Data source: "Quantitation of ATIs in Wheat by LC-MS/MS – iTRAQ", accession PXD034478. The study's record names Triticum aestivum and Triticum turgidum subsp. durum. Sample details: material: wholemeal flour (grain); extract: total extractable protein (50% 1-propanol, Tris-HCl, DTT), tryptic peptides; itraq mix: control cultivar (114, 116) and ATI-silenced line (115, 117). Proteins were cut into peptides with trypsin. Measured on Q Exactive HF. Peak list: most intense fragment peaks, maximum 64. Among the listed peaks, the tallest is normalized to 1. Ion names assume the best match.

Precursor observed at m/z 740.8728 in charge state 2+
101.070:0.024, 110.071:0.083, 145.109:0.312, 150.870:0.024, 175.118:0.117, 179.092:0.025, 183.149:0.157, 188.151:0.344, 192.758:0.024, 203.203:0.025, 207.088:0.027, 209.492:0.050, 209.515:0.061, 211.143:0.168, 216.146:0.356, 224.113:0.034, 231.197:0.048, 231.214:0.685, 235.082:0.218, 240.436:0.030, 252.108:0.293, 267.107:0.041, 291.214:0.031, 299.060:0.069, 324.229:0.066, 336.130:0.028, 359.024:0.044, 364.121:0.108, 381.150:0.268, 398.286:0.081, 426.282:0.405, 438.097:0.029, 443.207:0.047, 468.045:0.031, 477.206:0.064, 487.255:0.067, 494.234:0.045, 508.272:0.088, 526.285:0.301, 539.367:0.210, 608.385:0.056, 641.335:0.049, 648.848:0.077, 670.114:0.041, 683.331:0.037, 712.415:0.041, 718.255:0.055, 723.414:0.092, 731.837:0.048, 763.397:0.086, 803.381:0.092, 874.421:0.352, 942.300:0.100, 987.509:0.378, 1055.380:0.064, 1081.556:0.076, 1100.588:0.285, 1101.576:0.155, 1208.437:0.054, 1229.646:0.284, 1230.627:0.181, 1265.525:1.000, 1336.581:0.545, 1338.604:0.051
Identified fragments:
175.12: y1
803.38: y6
874.42: y7
987.51: y8
1100.59: y9
252.11: b2
381.15: b3
494.23: b4
235.08: b2-NH3
364.12: b3-NH3
477.21: b4-NH3
224.11: a2
101.07: imm. Q
110.07: imm. H
Hits:
1. NHEILAEEIQER, high
Elemental formula: C62H101N19O23 | Calculated mass: 1479.7318 Da | Backbone bonds with an ion: 6 of 11 | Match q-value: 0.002 | Measured neutral mass: 1479.731 Da